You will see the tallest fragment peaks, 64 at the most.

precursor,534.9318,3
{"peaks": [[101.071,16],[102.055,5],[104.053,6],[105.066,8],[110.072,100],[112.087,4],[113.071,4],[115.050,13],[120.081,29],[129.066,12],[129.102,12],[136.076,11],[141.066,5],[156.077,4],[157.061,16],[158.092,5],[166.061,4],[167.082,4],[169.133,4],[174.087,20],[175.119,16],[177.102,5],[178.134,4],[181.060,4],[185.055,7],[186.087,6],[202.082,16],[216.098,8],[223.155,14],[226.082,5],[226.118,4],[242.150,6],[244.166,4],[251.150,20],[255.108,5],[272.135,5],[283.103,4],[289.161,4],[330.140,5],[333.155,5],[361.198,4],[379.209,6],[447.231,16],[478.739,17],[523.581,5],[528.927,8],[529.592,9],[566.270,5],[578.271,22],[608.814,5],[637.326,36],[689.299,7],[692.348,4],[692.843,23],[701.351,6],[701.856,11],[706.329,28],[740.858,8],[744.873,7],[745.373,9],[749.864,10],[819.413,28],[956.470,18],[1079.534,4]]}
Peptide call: NSQGFIHLQMGTNR (prob. 0.99)
Molecular formula: C67H107N23O21S; Precursor mass error: +0.2 ppm; Backbone bonds with an ion: 11 of 13; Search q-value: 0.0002; Protein: Uncharacterized protein (Bma-clik-1, A0A7I4NMH9); Position in protein: 236-249
Peaks accounted for:
imm. Q	101.071
imm. M	104.053
imm. H	110.072
imm. R-17	112.087
imm. F	120.081
y1-17	158.092
a2	174.087
y1	175.119
b2-17	185.055
int(QG)	186.087
b2	202.082
int(SQ)	216.098
int(IH-28)	223.155
int(LQ)	242.150
int(IH)	251.150
y2-17	272.135
y2	289.161
b3	330.140
int(QGF)	333.155
int(HLQ)	379.209
y4	447.231
y8^2	478.739
prec-18^3	528.927
y5	578.271
y10^2	608.814
y11^2	637.326
y6-17	689.299
y12-18^2	692.348
y12-17^2	692.843
y12^2	701.351
y6	706.329
y13^2	744.873
y13^2 isotope	745.373
y7	819.413
y8	956.470

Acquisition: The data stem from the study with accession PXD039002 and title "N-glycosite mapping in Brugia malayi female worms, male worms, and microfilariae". The analysed material came from Brugia malayi. The sample: material: whole worms; time: adult male; treatment: PNGase F deglycosylation in 18O water; extract: total tryptic peptides (no enrichment). Digested with trypsin. Acquisition was done on Q Exactive.